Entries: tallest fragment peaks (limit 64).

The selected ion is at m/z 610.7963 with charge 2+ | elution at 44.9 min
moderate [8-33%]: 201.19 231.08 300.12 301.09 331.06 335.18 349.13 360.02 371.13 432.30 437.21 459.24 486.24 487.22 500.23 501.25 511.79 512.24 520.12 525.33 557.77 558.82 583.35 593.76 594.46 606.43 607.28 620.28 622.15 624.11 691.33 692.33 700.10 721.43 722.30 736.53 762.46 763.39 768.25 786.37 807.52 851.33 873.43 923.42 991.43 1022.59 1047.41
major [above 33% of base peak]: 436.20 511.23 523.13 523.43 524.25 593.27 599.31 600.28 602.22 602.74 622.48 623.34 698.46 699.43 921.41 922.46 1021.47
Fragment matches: 335.18 -> y2, 436.20 -> y3, 523.13 -> y4, 622.48 -> y5, 721.43 -> y6, 921.41 -> y8, 511.23 -> y9(2+), 201.19 -> b2, 300.12 -> b3, 371.13 -> b4, 500.23 -> b5, 599.31 -> b6, 698.46 -> b7, 602.22 -> prec-18(2+), 602.74 -> prec-17(2+)
Suggested sequence: AEVAEVVSTC(cam)R
Assignment confidence: 0.99
Modifications: carbamidomethylation on C10
Formula: C49H85N15O19S
Intensity explained: 36%
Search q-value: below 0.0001
Species: Prymnesium parvum
Stretches of unproven order: A1-E2, C10-R11

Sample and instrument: The specimen is from Prymnesium parvum. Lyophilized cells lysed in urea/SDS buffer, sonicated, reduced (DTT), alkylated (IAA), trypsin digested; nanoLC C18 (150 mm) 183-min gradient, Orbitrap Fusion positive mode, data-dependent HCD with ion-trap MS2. Digest: trypsin. The spectra come from Orbitrap Fusion, and fragmentation was by CID. Expect fragment mass errors of up to 0.5 m/z.